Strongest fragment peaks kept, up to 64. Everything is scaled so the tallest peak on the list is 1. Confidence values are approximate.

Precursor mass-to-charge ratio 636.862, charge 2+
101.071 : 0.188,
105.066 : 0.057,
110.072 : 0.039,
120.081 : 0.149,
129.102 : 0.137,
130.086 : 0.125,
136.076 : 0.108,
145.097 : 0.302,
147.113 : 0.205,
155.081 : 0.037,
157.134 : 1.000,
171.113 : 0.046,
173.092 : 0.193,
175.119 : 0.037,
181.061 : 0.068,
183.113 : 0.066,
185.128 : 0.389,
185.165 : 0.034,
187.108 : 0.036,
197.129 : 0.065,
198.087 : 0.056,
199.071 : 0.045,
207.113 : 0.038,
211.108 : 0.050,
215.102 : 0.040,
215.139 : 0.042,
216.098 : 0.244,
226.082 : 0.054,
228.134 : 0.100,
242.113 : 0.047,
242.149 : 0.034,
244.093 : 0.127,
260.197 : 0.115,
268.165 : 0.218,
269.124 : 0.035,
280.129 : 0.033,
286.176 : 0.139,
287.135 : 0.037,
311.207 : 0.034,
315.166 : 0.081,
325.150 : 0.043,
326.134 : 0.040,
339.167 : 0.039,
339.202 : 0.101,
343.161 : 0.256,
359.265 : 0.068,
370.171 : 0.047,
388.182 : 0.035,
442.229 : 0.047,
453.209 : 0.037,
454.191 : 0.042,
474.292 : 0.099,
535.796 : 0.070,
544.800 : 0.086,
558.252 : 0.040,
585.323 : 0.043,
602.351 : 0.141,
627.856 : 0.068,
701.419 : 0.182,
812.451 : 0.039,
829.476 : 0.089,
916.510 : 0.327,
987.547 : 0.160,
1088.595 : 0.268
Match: AITASQVQDVIK - very strong, 99%
Molecular formula: C55H97N15O19 | Calculated mass: 1271.7085 Da | Bonds covered: 10 of 11 | Organism: Brugia malayi | Order not fixed by the main ion series: A1-I2
Ion assignments: y1 at 147.113 | y2 at 260.197 | y3 at 359.265 | y4 at 474.292 | y5 at 602.351 | y6 at 701.419 | y7 at 829.476 | y8 at 916.510 | y9 at 987.547 | y10 at 1088.595 | y10²⁺ at 544.800 | b2 at 185.128 | b3 at 286.176 | y1-H2O at 129.102 | y1-NH3 at 130.086 | y5-NH3 at 585.323 | y7-NH3 at 812.451 | y10-H2O²⁺ at 535.796 | b3-H2O at 268.165 | b4-H2O at 339.202 | a2 at 157.134 | precursor-H2O²⁺ at 627.856 | internal TA-CO at 145.097 | internal TA-H2O at 155.081 | internal TA at 173.092 | internal DV-CO at 187.108 | internal IT-H2O at 197.129 | internal SQ-H2O at 198.087 | internal DV at 215.102 | internal IT at 215.139 | internal SQ at 216.098 | internal QV at 228.134 | internal QD at 244.093 | internal ASQ-H2O at 269.124 | internal ASQ at 287.135 | internal SQV at 315.166 | internal VQD at 343.161 | internal TASQ at 388.182 | internal VQDV at 442.229 | Imm-Q at 101.071

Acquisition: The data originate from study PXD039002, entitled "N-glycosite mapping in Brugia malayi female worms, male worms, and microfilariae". The sample was prepared from Brugia malayi. Sample conditions: material: microfilariae; time: microfilariae; treatment: PNGase F deglycosylation in 18O water; extract: total tryptic peptides (no enrichment). The protease here was trypsin. MS/MS on Q Exactive, fragmentation by HCD.